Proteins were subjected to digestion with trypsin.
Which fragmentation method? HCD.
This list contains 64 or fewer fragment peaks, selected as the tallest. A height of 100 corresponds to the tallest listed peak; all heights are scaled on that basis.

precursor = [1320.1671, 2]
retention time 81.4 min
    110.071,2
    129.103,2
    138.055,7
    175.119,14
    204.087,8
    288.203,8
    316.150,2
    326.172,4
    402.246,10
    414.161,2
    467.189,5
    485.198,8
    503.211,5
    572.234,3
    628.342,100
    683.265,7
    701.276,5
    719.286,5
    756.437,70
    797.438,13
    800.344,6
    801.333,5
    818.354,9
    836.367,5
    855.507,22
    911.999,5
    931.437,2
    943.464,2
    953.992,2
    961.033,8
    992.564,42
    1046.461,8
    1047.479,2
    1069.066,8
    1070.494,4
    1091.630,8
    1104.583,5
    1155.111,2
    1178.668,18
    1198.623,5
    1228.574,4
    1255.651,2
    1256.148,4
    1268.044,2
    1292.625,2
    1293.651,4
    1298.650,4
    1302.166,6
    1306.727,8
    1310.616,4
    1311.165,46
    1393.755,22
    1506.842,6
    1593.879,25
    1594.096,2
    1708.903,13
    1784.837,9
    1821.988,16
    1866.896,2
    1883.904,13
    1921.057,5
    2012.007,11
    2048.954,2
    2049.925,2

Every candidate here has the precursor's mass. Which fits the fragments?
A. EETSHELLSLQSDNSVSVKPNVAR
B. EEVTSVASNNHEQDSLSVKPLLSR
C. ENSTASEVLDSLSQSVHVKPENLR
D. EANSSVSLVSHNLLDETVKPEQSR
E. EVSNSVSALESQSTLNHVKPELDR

Final answer: C, ENSTASEVLDSLSQSVHVKPENLR.

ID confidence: confident, 99%
Peak assignments:
175.119: y1
288.203: y2
402.246: y3
628.342: y5
756.437: y6
855.507: y7
992.564: y8
1091.630: y9
1178.668: y10
1306.727: y11
1393.755: y12
1506.842: y13
1593.879: y14
797.438: y14^2
1708.903: y15
1821.988: y16
1921.057: y17
961.033: y17^2
1069.066: y19^2
1104.583: y20^2
1155.111: y21^2
1198.623: y22^2
1255.651: y23^2
503.211: b5
719.286: b7
818.354: b8
931.437: b9
1046.461: b10
1784.837: b17
1883.904: b18
2012.007: b19
414.161: b4-18
485.198: b5-18
572.234: b6-18
701.276: b7-18
800.344: b8-18
801.333: b8-17
1228.574: b12-18
1311.165: parent-18^2
316.150: internal SEV
110.071: H immonium
1256.148: y23^2+i